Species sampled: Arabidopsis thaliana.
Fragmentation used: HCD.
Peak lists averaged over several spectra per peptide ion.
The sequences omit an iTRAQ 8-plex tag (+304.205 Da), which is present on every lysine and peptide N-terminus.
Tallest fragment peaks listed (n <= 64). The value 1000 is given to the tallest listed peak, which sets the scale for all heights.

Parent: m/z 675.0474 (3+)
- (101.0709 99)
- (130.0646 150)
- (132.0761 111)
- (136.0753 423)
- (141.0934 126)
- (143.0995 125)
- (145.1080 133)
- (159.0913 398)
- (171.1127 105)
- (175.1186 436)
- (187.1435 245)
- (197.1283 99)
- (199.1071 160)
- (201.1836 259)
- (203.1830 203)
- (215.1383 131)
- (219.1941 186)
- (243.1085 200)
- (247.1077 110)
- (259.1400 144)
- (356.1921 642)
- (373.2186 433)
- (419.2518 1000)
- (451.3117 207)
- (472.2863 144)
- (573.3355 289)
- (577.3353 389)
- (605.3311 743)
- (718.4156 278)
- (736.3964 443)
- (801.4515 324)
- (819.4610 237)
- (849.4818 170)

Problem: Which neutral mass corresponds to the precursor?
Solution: 2022.120 Da, found by subtracting 1.00728 from the m/z and multiplying the difference by 3.

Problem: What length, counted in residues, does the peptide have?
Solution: It has 14 residues.

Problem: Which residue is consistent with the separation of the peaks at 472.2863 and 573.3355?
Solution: The residue matching the gap of 101.0492 is threonine (T), residue mass 101.0477.

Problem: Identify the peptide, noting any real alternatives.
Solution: NWITINQLYTVPTR, 0.99

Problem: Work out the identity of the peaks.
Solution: 419.2518 (b1), 605.3311 (b2), 356.1921 (y3-NH3), 736.3964 (y6), 175.1186 (y1), 373.2186 (y3), 136.0753 (Y immonium), 159.0913 (W immonium), 577.3353 (a2), 801.4515 (b4-H2O), 573.3355 (y5), 718.4156 (b3), 187.1435 (internal IT-CO), 819.4610 (b4), 243.1085 (internal NQ), 849.4818 (y7), 199.1071 (internal PT), 259.1400 (y2-NH3), 472.2863 (y4), 215.1383 (internal IT), 171.1127 (internal PT-CO), 101.0709 (Q immonium), 197.1283 (internal VP)

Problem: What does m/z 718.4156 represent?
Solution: The signal at m/z 718.4156 is annotated b3: the first 3 residues (NWI), charge 1+.

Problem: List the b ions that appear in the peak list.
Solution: b1, b2, b3 and b4.

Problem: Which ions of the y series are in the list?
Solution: y1, y3, y4, y5, y6 and y7.